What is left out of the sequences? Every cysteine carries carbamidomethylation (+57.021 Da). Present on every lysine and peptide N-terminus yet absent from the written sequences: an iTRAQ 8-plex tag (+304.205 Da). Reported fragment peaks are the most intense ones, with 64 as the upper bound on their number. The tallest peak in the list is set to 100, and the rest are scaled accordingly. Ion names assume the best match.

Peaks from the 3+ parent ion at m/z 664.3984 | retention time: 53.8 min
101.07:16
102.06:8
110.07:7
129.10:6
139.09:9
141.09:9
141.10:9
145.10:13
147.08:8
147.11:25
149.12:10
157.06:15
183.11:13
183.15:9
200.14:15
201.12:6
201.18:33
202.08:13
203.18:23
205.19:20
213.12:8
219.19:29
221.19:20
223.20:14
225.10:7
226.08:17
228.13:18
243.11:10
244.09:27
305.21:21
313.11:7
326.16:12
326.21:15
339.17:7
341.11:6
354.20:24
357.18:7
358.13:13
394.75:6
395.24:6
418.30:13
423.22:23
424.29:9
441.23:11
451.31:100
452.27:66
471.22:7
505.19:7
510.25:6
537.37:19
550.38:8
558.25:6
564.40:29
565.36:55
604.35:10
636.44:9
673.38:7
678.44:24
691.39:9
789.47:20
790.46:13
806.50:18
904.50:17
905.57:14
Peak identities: whole tag = 305.21, b1 = 418.30, y1 = 451.31, y2 = 550.38, b3 = 604.35, b4-H2O = 673.38, b4 = 691.39, b5 = 790.46, b6 = 904.50
Possible identities:
1) IADSVNLPLDVVK 99%
Mods: only the fixed ones; Calculated monoisotopic mass: 1990.1924 Da; Error: -9.5 ppm; Matched intensity: 19%; Bonds covered: 7 of 12; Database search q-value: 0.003; Neutral mass: 1990.173 Da; Residues whose order the peaks leave open: A2-D3, L7-V11

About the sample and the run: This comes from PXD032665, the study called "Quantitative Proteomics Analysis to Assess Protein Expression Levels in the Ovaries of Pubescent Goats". The sample derives from Capra hircus. Experimental condition: strain: Anhui white goat; material: ovary; itraq mix: prepubertal and pubertal ovaries. The sample was digested using trypsin. Analysis was carried out on Q Exactive HF.